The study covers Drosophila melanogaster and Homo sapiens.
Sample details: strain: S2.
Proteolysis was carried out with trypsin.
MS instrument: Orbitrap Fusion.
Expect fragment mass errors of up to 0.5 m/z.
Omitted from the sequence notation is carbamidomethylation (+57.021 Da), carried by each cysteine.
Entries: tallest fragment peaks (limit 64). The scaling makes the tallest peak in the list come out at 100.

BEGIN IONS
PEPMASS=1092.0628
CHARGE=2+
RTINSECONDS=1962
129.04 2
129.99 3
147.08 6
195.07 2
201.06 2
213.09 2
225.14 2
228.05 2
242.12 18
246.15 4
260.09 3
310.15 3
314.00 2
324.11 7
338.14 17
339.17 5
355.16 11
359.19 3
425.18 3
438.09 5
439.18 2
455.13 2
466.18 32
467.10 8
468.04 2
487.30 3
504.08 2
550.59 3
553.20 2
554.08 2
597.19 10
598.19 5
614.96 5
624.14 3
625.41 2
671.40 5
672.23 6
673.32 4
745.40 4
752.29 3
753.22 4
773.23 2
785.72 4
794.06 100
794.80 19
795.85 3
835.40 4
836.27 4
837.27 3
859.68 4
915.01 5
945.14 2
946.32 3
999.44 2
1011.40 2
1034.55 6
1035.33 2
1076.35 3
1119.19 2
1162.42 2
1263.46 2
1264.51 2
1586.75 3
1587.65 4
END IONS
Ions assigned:
- y1 +K, 147.08
- y2 +V, 246.15
- y3 +L, 359.19
- y4 +Q, 487.30
- y6 +GQ, 672.23
- y7 +Y, 835.40
- y9 +AQ, 1034.55
- y13^2, 745.40
- y14 +P, 1586.75
- y14^2, 794.06
- b2 +[-17.0265]-QL, 225.14
- b3 +L, 338.14
- b4 +Q, 466.18
- b5 +M, 597.19
- y1-H2O, 129.04
- y1-NH3, 129.99
- y2-H2O, 228.05
- a3, 310.15
- b4 M+1, 467.10
- b5 M+1, 598.19
Likeliest peptide: [-17.0265]-QLLQMPPETQAQYGQQLVK
Confidence: 0.99
Close rivals: n/a
PTMs: cyclisation to pyroglutamate on the N-terminus
Formula: C97H155N25O30S
Mass error: +0.8 ppm
Share of listed intensity explained: 56%
Residues whose order the peaks leave open: Q1-L2, P7-Q10, A11-Q12, G14-Q15